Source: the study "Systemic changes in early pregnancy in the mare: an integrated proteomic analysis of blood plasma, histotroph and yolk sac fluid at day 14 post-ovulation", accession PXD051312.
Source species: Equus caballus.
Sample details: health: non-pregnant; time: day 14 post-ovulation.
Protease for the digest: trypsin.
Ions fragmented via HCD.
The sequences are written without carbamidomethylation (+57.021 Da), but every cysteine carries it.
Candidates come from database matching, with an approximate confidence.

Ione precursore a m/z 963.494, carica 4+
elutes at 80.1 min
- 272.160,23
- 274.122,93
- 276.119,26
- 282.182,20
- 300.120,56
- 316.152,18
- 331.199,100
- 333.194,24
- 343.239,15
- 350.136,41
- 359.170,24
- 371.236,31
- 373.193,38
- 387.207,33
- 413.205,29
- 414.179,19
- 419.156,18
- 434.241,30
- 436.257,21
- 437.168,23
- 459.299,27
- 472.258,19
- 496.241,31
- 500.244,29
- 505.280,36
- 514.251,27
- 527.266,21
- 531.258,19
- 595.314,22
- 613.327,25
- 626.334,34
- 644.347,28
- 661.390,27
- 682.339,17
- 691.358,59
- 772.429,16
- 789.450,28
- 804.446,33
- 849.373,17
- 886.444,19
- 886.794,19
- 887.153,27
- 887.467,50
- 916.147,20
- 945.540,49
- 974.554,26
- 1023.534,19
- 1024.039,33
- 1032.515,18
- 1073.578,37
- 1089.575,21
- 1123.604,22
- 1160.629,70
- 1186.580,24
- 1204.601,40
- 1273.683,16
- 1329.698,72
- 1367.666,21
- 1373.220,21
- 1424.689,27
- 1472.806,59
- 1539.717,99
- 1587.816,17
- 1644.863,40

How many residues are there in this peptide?
Its length is 37 residues.

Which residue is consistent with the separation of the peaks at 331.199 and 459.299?
Difference 128.100, in line with lysine (K) (residue mass 128.095).

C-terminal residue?
K = lysine.

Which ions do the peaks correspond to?
y3 (331.199), y4 (459.299), y6 (661.390), y7 (789.450), y9 (945.540), y10 (1073.578), y11 (1160.629), y15 (1472.806), y16 (1587.816), y17 (1644.863), y20^2+ (1023.534), y22^2+ (1123.604), y26^2+ (1329.698), y26^3+ (886.794), y27^2+ (1373.220), b3 (272.160), b4 (371.236), b5 (531.258), b6 (644.347), y7-17 (772.429), y8-17^2+ (436.257), b6-18 (626.334), int PSD (300.120), int ISD (316.152), int SDF (350.136), int VCL (373.193), int CLI (387.207), int PSDL (413.205), int SDFS (437.168), int VVCL (472.258), int PSDLT (514.251), y20^2+ isotope (1024.039)

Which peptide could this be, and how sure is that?
ATVVCLISDFSPSDLTVSWKGN[Deamidated]GAAISQGVQTTKPSK
Probability: 95%
Other contenders: none in contention

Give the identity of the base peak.
What appears at m/z 331.199 is y3, namely the last 3 residues (PSK), charge 1+.

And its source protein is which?
Immmunoglobulin lambda light chain variable region (IGL, A0A0A1E3W4), residues 153 to 189.

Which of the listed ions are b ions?
b3, b4, b5 and b6.